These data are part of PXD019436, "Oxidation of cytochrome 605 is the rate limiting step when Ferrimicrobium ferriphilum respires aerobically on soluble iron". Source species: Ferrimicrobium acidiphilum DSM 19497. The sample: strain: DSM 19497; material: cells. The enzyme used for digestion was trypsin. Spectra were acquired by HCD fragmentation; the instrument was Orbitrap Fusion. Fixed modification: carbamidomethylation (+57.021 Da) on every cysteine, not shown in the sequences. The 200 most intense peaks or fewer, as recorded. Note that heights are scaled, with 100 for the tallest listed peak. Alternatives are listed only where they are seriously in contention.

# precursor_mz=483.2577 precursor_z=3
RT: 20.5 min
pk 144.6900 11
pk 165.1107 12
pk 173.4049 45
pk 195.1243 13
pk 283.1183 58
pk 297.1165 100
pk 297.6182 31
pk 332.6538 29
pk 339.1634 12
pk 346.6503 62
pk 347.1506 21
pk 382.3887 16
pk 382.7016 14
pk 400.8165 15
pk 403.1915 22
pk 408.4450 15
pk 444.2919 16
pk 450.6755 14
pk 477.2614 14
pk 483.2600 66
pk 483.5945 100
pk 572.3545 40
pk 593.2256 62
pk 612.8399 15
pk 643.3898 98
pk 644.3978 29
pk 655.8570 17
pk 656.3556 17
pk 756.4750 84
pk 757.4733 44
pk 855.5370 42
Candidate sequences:
- HSCAHVLAQAVVR, 99%
Elemental formula: C61H102N22O17S
Calculated mass: 1446.7514 Da
From protein: Threonine--tRNA ligase (thrZ, A0A0D8FXE8)
Fragment matches:
b5^2 297.1165
p^3 13C 483.5945
y6 643.3898
y7 756.4750
p^3 483.2600
b5 593.2256
b6^2 346.6503
y7 13C 757.4733
y8 855.5370
y5 572.3545
b5^2 13C 297.6182
y6 13C 644.3978
b7^2 403.1915
b6^2 13C 347.1506
y12^2 655.8570
y12^2 13C 656.3556
y4 444.2919
p-H2O^3 477.2614